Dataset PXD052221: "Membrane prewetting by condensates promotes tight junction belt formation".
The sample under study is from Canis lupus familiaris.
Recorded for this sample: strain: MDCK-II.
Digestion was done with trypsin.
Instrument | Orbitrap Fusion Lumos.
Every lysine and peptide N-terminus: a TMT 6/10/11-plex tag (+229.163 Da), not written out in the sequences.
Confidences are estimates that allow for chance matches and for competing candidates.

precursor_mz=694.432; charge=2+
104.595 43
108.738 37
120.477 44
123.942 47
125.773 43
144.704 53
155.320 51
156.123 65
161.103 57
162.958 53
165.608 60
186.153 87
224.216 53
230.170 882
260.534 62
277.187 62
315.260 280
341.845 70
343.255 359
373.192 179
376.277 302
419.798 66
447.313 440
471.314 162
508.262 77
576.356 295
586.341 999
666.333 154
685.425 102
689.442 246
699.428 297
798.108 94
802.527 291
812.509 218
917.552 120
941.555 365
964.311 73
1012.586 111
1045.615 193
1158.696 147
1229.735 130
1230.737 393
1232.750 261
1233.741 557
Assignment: LQDLLEAK [very high]
Calculated mass: 1386.8488 Da
Matched intensity: 65%
Bonds covered: 7 of 7
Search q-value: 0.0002
Species: Canis lupus
Neutral mass: 1386.849 Da
Order taken from the database: none
Ions assigned:
tag ion	230.17
a_1	315.26
b_1	343.26
y_1	376.28
y_2	447.31
b_2	471.31
y_3	576.36
b_3	586.34
parent-H2O++	685.43
y_4	689.44
b_4	699.43
y_5	802.53
b_5	812.51
y_6	917.55
b_6	941.56
b_7	1012.59
y_7	1045.62